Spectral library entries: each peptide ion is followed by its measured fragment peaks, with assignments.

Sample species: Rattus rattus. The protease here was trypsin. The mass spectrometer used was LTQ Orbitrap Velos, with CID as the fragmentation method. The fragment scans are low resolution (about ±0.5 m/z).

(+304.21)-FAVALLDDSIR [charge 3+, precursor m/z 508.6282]
143.02 4
145.20 8
147.10 1
156.29 2
157.17 5 y1-H2O
158.25 3
159.09 1
166.24 2
169.09 4
171.21 5
173.11 8
175.13 100 y1
176.16 7
183.34 2
184.19 2
185.14 9
199.21 3
203.42 4
219.33 2
227.24 8
239.24 3
249.18 1
257.24 4
286.58 1
288.26 7 y2
298.52 3
306.52 4
342.33 3
343.14 1
345.32 2
347.80 10
349.21 1
362.23 2
375.44 20 y3
377.57 3
403.81 5 b5^2
413.19 1
414.42 3
446.52 6
452.06 3
458.48 1
460.34 3 b6^2
472.41 6 y4-H2O
474.55 2
523.51 3 b2
587.21 4
588.54 7
605.36 55 y5
606.31 23 y5 iso1
607.23 1
622.38 17 b3
623.55 3 b3 iso1
682.76 10
692.62 2
693.60 29 b4
718.44 26 y6
719.31 8 y6 iso1
720.57 1
806.58 31 b5
807.56 5 b5 iso1
831.84 5
884.53 2
919.51 3 b6
Confidence: 0.99

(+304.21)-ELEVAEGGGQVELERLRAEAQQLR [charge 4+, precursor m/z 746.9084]
414.54 20
418.36 17
434.31 57 b1
451.37 16
489.33 13
547.35 31 b2
598.47 14
615.41 29 y5
618.43 25
621.00 22 y10^2
648.39 11
651.52 13
670.94 57 y18^3
671.61 38
676.46 100 b3
677.45 32 b3 iso1
714.31 13
719.53 25
770.59 18
771.27 19
775.54 46 b4
776.59 21 b4 iso1
797.91 18
798.59 20
813.67 14
815.50 26 y7
846.51 36 b5
847.76 37
848.55 14
851.57 67
852.38 12
888.59 32
894.61 85
895.49 26
900.42 12
922.47 13
923.28 31
927.85 12
928.84 17
937.80 22
940.40 15
941.56 28
942.41 12
943.13 20
946.97 24
947.90 38
948.79 33
949.74 14
968.41 13
975.73 43
976.71 21
997.31 52
998.20 24
1001.59 25
1005.87 27 y18^2
1006.72 16
1034.83 11
1040.29 17
1061.45 22
1062.36 19
1070.76 18
1075.99 13
1097.41 30
1105.81 20 y20^2
Confidence: 0.99

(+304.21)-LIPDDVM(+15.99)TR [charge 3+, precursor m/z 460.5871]
145.13 2
153.17 2
158.19 1
175.12 2
213.08 3
266.31 2 b2^2
416.37 2
417.53 1
418.38 33 b1
419.49 4 b1 iso1
423.33 6 y3
425.31 53 y7^2
426.26 3
432.57 1
530.44 5
531.36 100 b2
532.41 17 b2 iso1
637.44 2 y5
752.46 2 y6
849.56 8 y7
850.57 1 y7 iso1
851.56 2
Confidence: 0.99

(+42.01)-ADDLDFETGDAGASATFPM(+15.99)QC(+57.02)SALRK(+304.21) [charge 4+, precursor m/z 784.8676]
229.14 8 b2
231.12 22
280.18 8
344.16 47 b3
345.25 11
429.25 24
441.20 10
457.17 63 b4
458.30 13 b4 iso1
459.18 27
554.29 8 b5-H2O
572.17 48 b5
573.32 17 b5 iso1
631.27 6
646.53 7
690.31 10
691.22 8
706.12 100 y9^2
707.07 25
718.33 7
719.34 27 b6
720.32 13 b6 iso1
730.49 19
731.43 10
733.53 8
736.40 8
742.11 17
747.71 18
800.91 8
807.10 23
807.95 13
824.97 7
830.32 55 b7-H2O
831.19 26 b7-H2O iso1
843.25 8
846.57 10
848.30 32 b7
849.47 13 b7 iso1
850.56 16
855.46 31
856.24 35 y21^3
857.13 8
861.54 8 y5-NH3
864.35 11 b17^2
865.38 12
866.27 16
868.36 7
882.45 10
888.63 20
894.45 73 y22^3
895.25 23
900.26 12
909.28 21 y13^2
932.34 9
944.82 7 y14^2
949.39 20 b8
950.46 11 b8 iso1
951.60 9
964.96 9
973.32 14 y15^2
988.38 8 b9-H2O
990.49 6
1008.77 9 y16^2 or y25^3
1192.45 7 b11
Confidence: 0.99